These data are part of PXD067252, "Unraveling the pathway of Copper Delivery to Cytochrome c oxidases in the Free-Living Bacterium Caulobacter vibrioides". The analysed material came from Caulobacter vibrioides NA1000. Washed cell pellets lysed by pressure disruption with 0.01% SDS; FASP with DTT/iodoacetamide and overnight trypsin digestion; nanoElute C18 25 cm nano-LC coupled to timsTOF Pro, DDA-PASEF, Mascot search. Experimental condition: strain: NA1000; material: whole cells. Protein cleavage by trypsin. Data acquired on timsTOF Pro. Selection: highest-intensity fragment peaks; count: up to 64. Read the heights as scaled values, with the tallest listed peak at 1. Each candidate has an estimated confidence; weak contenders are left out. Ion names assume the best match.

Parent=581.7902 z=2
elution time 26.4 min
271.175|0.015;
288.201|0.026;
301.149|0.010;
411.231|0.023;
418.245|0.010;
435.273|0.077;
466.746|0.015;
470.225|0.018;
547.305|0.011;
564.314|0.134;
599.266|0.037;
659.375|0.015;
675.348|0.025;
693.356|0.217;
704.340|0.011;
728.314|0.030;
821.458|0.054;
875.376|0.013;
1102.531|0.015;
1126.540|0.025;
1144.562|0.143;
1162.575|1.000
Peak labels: 288.201 -> y(2), 435.273 -> y(3), 564.314 -> y(4), 693.356 -> y(5), 821.458 -> y(6), 411.231 -> y(6)²⁺, 470.225 -> b(4), 599.266 -> b(5), 728.314 -> b(6), 875.376 -> b(7), 271.175 -> y(2)-NH3, 418.245 -> y(3)-NH3, 675.348 -> y(5)-H2O, 466.746 -> y(7)-H2O²⁺, 1162.575 -> p
Match: (pyro)-QTEKEEFLR
Reliability: 99%
Competing matches: none found
Chemical formula: C51H79N13O18
Calculated mass: 1161.5666 Da
Precursor error: -0.6 ppm
Explained intensity: 88%
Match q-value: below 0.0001
Residues the ladder does not order: Q1-E3, L8-R9